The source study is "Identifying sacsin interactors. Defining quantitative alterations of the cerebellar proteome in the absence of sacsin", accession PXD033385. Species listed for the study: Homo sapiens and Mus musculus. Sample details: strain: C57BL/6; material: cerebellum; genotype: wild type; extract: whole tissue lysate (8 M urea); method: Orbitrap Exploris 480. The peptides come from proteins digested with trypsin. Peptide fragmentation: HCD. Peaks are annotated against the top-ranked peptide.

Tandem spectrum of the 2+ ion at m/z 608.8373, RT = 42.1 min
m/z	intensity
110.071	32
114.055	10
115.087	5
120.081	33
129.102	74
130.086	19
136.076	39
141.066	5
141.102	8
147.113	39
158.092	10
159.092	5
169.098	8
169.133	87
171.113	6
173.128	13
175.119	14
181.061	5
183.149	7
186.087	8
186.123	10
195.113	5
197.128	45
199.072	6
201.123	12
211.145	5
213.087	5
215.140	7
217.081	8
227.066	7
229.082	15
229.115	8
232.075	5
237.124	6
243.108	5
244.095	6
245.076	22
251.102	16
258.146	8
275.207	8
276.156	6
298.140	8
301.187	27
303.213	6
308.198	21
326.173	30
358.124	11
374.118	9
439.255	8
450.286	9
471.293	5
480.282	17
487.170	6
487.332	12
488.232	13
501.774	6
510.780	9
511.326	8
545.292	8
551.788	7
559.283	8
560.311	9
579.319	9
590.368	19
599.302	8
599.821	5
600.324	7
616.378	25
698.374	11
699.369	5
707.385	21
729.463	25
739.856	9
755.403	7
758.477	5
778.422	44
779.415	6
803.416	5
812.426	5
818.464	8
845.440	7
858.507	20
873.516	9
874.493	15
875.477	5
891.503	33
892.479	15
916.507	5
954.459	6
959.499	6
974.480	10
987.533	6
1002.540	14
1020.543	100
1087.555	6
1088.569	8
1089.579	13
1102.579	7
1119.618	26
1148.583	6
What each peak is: 147.113 y1 +K; 303.213 y2 +R; 450.286 y3 +F; 579.319 y4 +E; 707.385 y5 +Q; 778.422 y6 +A; 891.503 y7 +L; 1020.543 y8 +E; 510.780 y8(2+); 1119.618 y9 +V; 560.311 y9(2+); 197.128 b2 +PV; 326.173 b3 +E; 439.255 b4 +L; 129.102 y1-18; 130.086 y1-17; 1002.540 y8-18; 501.774 y8-18(2+); 1102.579 y9-17; 551.788 y9-17(2+); 169.133 a2; 600.324 precursor-17(2+); 120.081 imm. F
Rank 1: PVELAQEFRK [0.99]
Molecular formula: C55H89N15O16
Calculated mass: 1215.6612 Da
Precursor mass error: -0.9 ppm
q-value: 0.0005
Order not shown by the fragments: none